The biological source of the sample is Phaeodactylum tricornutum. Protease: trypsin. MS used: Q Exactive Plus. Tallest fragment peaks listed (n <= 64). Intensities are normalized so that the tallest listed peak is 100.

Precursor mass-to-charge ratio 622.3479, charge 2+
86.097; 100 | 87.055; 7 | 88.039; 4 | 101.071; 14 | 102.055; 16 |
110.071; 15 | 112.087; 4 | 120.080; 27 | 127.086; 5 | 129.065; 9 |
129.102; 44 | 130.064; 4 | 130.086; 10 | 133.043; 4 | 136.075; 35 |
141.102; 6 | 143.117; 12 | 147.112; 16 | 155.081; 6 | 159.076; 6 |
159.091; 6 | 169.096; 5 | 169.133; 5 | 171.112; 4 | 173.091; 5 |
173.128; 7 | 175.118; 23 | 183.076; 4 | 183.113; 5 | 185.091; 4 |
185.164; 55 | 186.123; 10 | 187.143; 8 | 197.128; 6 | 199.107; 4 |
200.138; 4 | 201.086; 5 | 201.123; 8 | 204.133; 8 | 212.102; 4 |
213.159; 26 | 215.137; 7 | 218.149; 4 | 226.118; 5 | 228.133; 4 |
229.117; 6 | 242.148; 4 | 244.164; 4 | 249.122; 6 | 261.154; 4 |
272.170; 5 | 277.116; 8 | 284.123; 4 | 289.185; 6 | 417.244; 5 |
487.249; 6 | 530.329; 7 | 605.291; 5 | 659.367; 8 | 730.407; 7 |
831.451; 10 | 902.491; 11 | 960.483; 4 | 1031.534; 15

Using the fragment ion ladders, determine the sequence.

The precursor's neutral mass is 1242.681 Da, given m/z 622.3479 and charge 2+.

The y ladder begins at 19.018 (water plus a proton) and is read from the C-terminus:
y1 147.112: +128.094 = K
y2 218.149: +71.037 = A
y3 289.185: +71.036 = A
y4 417.244: +128.059 = Q
y5 530.329: +113.085 = L/I
y6 659.367: +129.038 = E
y7 730.407: +71.040 = A
y8 831.451: +101.044 = T
y9 902.491: +71.040 = A
y10 1031.534: +129.043 = E
Gap from the last y ion to MH+: 212.15 = maybe L/I + V; order not shown

These singly charged ions give only part of the sequence: [212.15]EATAELQAAK. Leu and Ile weigh the same, so both are written L.

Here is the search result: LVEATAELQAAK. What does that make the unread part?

212.15 = LV (calculated 212.152)
Calculated mass 1242.682 Da; observed 1242.681 Da.

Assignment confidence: 0.99
Ion assignments:
147.112,y1
218.149,y2
289.185,y3
417.244,y4
530.329,y5
659.367,y6
730.407,y7
831.451,y8
902.491,y9
1031.534,y10
213.159,b2
129.102,y1-H2O
130.086,y1-NH3
200.138,y2-H2O
201.123,y2-NH3
185.164,a2
155.081,internal AT-H2O
173.091,internal AT
183.076,internal EA-H2O
201.086,internal EA
229.117,internal VE
242.148,internal LQ
86.097,immonium L/I
101.071,immonium Q
102.055,immonium E